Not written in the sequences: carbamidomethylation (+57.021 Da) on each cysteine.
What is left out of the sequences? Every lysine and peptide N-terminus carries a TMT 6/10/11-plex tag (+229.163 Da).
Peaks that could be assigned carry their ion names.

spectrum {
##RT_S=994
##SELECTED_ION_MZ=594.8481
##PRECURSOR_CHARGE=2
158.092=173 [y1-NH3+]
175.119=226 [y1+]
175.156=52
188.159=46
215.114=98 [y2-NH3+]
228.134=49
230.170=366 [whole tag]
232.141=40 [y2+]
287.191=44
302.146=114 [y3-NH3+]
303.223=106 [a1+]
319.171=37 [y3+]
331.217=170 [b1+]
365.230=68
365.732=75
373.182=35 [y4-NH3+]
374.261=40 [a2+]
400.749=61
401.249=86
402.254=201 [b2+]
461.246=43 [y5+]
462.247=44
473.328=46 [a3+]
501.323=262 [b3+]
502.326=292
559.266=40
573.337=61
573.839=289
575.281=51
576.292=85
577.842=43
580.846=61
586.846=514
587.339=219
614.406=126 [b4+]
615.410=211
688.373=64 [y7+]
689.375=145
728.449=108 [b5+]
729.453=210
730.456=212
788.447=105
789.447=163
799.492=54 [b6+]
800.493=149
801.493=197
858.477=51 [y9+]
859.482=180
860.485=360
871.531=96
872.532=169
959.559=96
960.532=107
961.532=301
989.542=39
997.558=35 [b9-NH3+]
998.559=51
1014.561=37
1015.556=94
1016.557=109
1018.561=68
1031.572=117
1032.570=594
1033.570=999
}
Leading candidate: TAVINAASGR
Conf.: confident, 99%
Mods: only the fixed ones | Explained intensity: 26% | Cleavages seen: 9 of 9 | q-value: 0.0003 | Source protein: Maltose/maltodextrin-binding periplasmic protein (malE, P0AEX9) | Observed mass: 1187.682 Da | Order not shown by the fragments: none

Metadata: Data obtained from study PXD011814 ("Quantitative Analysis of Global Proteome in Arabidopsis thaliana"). The sample was prepared from Arabidopsis thaliana. Conditions of this sample: material: seedling. Protease: trypsin. The instrument in this experiment was Q Exactive; ions were fragmented by HCD.